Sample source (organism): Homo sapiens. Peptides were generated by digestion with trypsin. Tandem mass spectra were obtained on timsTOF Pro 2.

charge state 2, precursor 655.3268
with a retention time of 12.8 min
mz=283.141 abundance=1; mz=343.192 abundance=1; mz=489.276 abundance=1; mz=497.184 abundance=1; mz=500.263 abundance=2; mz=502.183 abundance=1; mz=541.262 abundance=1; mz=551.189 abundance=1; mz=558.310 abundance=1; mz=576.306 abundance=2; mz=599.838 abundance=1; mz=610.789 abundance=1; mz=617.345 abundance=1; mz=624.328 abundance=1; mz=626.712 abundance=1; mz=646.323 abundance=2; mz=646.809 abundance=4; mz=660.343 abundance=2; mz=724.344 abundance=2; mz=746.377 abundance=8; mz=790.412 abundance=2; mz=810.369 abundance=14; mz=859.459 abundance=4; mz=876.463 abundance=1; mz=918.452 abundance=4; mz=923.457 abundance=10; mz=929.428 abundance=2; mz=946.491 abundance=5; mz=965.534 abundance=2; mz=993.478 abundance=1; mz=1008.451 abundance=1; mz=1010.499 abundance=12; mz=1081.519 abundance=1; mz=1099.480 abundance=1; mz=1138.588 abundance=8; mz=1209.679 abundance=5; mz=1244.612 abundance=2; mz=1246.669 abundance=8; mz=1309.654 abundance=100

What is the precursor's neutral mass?
Computed: 1308.639 Da. Method: (m/z − 1.00728) × 2.

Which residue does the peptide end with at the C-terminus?
Arginine (R)

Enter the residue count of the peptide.
Residue count: 13.

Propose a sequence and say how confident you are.
GNKSISM[+15.9949]SVAGSR
Match confidence: very high, 99%

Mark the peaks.
1309.654 -> precursor | 810.369 -> y8 | 1010.499 -> y10 | 923.457 -> y9 | 1138.588 -> y11 | 746.377 -> y8-CH4SO | 946.491 -> y10-CH4SO | 859.459 -> y9-CH4SO | 646.809 -> precursor-NH3 2+ | 576.306 -> y6 | 646.323 -> precursor-H2O 2+ | 283.141 -> b3-NH3 | 993.478 -> y10-NH3 | 489.276 -> y5

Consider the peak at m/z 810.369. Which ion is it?
mz=810.369; ion=y8; description=the last 8 residues (SMSVAGSR), charge 1+

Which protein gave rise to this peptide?
Keratin, type II cytoskeletal 4 (KRT4, P19013), residues 57 to 69.

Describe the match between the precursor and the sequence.
Against the calculated m/z of 655.3301, the error is -5.0 ppm.